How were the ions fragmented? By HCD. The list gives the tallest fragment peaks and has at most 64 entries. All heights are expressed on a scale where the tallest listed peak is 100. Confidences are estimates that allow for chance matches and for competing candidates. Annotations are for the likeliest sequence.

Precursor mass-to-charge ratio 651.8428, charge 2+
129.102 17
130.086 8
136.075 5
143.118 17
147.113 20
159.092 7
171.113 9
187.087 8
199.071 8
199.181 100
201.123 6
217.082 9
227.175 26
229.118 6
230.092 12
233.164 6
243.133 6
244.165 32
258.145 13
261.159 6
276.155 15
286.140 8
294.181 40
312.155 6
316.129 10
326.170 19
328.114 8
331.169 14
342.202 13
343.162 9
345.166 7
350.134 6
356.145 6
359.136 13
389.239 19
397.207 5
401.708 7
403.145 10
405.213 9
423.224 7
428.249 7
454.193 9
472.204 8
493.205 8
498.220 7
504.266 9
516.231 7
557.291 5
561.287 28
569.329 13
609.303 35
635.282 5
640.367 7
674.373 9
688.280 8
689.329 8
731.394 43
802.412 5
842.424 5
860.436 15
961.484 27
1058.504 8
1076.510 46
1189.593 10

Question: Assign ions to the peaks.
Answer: a2 = 199.181; y10 = 1076.510; y7 = 731.394; y5 = 561.287; y9 = 961.484; b2 = 227.175; y1 = 147.113; y3 = 389.239; int GL-CO = 143.118; y1-H2O = 129.102; y8 = 860.436; y2 = 276.155; b3 = 342.202; y2-H2O = 258.145; int DTEG = 403.145; y11 = 1189.593; y6 = 674.373; int GL = 171.113; int GLGD = 343.162; int DT = 217.082; y4 = 504.266; y10-H2O = 1058.504; int LGD = 286.140; y1-NH3 = 130.086; int DT-H2O = 199.071; int LD-CO = 201.123; int IE = 243.133; int LD = 229.118; y8-H2O = 842.424

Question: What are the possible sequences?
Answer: LLDTEGLGDIEK
Certainty: 99%

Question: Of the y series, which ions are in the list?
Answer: y1, y2, y3, y4, y5, y6, y7, y8, y9, y10 and y11.

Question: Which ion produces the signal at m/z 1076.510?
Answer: At m/z 1076.510: y10, corresponding to the last 10 residues (DTEGLGDIEK), charge 1+.

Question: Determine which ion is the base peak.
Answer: m/z 199.181 is assigned as a2, that is, the first 2 residues (LL), charge 1+, minus CO.